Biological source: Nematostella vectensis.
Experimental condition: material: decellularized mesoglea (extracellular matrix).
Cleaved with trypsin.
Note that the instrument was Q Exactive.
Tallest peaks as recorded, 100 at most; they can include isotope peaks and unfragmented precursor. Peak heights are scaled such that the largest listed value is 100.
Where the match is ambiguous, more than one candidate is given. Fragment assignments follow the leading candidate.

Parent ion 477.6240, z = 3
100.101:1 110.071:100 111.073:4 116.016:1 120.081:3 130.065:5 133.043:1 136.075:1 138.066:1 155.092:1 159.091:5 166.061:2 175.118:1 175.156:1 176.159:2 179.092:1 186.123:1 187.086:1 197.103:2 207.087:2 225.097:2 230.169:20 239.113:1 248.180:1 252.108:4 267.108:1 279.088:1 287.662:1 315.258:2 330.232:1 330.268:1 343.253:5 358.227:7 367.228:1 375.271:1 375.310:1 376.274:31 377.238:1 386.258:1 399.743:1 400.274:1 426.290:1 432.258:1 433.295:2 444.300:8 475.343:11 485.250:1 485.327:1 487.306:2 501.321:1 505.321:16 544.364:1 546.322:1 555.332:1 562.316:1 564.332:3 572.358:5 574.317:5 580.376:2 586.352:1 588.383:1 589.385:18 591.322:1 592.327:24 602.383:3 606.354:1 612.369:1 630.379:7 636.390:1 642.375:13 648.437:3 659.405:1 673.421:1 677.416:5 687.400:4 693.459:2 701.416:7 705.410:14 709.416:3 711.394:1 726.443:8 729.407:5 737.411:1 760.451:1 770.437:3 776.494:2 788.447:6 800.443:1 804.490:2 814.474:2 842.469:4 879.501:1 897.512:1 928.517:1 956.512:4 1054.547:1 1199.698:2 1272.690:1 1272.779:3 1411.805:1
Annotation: 110.071 -> immonium H, 111.073 -> immonium H isotope, 120.081 -> immonium F, 230.169 -> whole tag, 252.108 -> int(HN), 330.232 -> a1, 358.227 -> b1, 376.274 -> y1, 475.343 -> y2, 485.250 -> int(FSIH), 564.332 -> a3, 572.358 -> y3-NH3, 574.317 -> b3-H2O, 589.385 -> y3, 592.327 -> b3, 677.416 -> a4, 687.400 -> b4-H2O, 705.410 -> b4, 709.416 -> y4-NH3, 726.443 -> y4, 814.474 -> a5, 842.469 -> b5, 928.517 -> a6, 956.512 -> b6
Peptide candidates:
* [TMT6plex]-QFSIHNVK[TMT6plex] - near certain
PTMs: a TMT 6/10/11-plex tag on the N-terminus and a TMT 6/10/11-plex tag on K8 | Elemental formula: C60[13C]8H109N15[15N]2O16 | Monoisotopic mass: 1429.8447 Da | Error: +3.8 ppm | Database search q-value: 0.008 | Protein match: Purple acid phosphatase (NEMVEDRAFT_v1g208279, A7S863) | Taxon: Nematostella vectensis | Neutral mass: 1429.850 Da | Residues whose order the peaks leave open: F2-S3